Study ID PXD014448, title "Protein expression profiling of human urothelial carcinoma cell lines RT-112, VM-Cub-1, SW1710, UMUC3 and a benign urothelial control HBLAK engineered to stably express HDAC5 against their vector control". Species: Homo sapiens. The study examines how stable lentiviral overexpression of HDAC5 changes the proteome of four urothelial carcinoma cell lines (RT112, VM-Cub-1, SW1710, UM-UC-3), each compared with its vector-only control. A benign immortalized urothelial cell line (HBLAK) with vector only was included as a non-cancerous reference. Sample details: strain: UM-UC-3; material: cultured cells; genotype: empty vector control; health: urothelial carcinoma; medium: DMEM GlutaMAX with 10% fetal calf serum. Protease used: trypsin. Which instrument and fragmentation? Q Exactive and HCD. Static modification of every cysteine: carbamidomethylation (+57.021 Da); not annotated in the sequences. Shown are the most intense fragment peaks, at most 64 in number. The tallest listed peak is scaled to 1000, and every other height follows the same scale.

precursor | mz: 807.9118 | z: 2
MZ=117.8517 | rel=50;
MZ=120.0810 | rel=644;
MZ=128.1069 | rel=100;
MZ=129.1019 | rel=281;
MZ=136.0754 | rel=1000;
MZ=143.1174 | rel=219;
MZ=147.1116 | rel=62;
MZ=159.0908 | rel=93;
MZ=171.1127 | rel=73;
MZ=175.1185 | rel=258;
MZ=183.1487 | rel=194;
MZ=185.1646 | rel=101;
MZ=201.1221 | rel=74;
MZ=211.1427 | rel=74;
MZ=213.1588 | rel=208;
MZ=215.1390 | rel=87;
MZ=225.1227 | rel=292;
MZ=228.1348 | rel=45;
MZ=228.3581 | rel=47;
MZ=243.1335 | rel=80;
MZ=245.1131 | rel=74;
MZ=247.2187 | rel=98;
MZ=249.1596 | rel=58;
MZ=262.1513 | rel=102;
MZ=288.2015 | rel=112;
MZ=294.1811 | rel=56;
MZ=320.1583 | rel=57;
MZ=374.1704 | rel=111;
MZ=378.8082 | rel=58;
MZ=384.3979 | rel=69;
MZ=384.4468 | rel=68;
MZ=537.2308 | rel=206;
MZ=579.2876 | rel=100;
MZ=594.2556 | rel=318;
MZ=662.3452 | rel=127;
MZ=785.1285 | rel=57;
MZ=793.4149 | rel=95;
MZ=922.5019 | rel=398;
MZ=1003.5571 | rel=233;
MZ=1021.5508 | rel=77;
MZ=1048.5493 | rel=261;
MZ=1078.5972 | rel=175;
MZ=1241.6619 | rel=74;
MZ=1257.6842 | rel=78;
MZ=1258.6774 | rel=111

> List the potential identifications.
* (pyro)-QYVYGVLFSLAESR 0.99

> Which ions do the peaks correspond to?
m/z 175.1185: y1+
m/z 262.1513: y2+
m/z 662.3452: y6+
m/z 922.5019: y8+
m/z 1021.5508: y9+
m/z 1078.5972: y10+
m/z 1241.6619: y11+
m/z 374.1704: b3+
m/z 537.2308: b4+
m/z 594.2556: b5+
m/z 1003.5571: y9-H2O+
m/z 185.1646: int(VL-CO)
m/z 201.1221: int(SL)
m/z 213.1588: int(VL)
m/z 320.1583: int(VYG)
m/z 120.0810: immonium F
m/z 136.0754: immonium Y

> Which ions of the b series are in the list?
b3, b4 and b5.

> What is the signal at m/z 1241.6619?
m/z 1241.6619 is due to y11+, that is, the last 11 residues (YGVLFSLAESR), charge 1+.

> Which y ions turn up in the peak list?
y1, y2, y6, y8, y9, y10 and y11.

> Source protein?
Constitutive coactivator of PPAR-gamma-like protein 1 (FAM120A, Q9NZB2), residues 607 to 620.